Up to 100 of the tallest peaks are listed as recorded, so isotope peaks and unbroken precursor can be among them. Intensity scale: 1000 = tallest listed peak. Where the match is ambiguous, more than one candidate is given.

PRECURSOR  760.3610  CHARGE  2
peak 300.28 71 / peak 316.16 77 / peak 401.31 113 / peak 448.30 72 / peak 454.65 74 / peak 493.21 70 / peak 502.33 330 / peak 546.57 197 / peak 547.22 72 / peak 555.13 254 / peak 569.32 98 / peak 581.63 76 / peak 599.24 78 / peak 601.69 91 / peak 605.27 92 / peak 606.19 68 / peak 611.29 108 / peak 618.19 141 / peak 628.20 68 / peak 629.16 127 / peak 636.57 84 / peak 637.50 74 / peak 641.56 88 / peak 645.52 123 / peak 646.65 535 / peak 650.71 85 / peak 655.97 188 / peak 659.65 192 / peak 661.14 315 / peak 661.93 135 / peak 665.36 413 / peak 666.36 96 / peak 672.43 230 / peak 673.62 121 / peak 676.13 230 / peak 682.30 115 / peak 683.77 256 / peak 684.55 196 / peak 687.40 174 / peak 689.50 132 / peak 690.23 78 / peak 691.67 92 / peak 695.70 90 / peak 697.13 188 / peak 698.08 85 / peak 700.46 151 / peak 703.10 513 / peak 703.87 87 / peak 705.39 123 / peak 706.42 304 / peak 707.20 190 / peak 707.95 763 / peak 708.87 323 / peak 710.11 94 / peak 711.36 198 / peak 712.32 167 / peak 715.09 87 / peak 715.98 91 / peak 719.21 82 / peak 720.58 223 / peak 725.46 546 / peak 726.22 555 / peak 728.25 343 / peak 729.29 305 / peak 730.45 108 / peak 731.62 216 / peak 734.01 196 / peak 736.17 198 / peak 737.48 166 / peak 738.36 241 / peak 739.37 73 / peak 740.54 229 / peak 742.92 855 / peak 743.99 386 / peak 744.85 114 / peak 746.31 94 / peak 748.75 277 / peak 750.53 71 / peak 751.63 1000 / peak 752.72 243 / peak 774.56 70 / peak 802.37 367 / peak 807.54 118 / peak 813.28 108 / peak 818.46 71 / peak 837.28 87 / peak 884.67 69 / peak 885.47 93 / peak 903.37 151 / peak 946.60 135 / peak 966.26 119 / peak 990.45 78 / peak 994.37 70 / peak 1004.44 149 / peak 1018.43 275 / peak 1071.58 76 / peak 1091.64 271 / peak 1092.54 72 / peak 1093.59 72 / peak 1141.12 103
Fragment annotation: y5 = 502.33 | y6 +Y = 665.36 | y7 +H = 802.37 | y8 +T = 903.37 | y9 +T = 1004.44 | y10 +S = 1091.64 | y12²⁺ +AE = 646.65 | y13²⁺ +I = 703.10 | b3 +DIA = 300.28 | b9 = 1018.43 | y8-H2O = 885.47 | b6-H2O = 599.24 | b10-H2O = 1071.58 | a9 = 990.45 | precursor-H2O²⁺ = 751.63 | y6 isotope = 666.36 | y10 isotope = 1092.54
First choice: DIAESTTHYAANAR
ID confidence: near certain, 99%
Alternatives: none in contention
Mods: none
Formula: C63H98N20O24
Error: +0.8 ppm
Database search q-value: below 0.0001

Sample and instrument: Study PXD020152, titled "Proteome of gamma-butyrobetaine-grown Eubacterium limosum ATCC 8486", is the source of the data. Sample origin: Eubacterium limosum. Sample conditions: strain: ATCC 8486; genome: CP019962.1; material: cells; treatment: gamma-butyrobetaine as growth substrate; dose: 50 mM; medium: defined anaerobic low salt medium. Digestion of the proteins employed trypsin. The data come from Orbitrap Fusion. Expect fragment mass errors of up to 0.5 m/z.